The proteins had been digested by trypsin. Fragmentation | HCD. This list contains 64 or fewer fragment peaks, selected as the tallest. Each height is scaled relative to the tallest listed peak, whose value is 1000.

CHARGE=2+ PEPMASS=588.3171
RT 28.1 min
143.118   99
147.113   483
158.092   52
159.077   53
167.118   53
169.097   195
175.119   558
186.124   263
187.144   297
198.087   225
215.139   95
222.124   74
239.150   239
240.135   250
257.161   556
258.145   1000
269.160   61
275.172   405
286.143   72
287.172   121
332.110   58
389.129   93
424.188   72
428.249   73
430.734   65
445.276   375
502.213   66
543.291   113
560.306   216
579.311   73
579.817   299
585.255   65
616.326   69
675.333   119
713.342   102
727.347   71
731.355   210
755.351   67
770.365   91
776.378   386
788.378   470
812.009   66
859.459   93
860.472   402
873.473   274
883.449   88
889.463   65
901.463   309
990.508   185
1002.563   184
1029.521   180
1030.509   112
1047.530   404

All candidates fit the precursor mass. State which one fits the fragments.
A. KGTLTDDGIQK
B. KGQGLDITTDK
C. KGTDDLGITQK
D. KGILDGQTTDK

KGTLTDDGIQK, labeled A. Series b and y, matched ions: 16 for A, 5 for B, 9 for C and 5 for D.

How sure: 0.99
Annotation: 147.113 (y1+), 159.077 (int GT), 169.097 (b2-NH3+), 186.124 (b2+), 187.144 (int TL-CO), 215.139 (int TL), 257.161 (y2-H2O+), 258.145 (y2-NH3+), 269.160 (b3-H2O+), 275.172 (y2+), 287.172 (b3+), 332.110 (int TDD), 389.129 (int TDDG), 428.249 (y4-NH3+), 445.276 (y4+), 560.306 (y5+), 579.311 (p-H2O++), 616.326 (b6+), 675.333 (y6+), 713.342 (b7-H2O+), 731.355 (b7+), 770.365 (b8-H2O+), 776.378 (y7+), 788.378 (b8+), 873.473 (a9+), 883.449 (b9-H2O+), 889.463 (y8+), 901.463 (b9+), 990.508 (y9+), 1029.521 (b10+), 1030.509 (y10-NH3+), 1047.530 (y10+)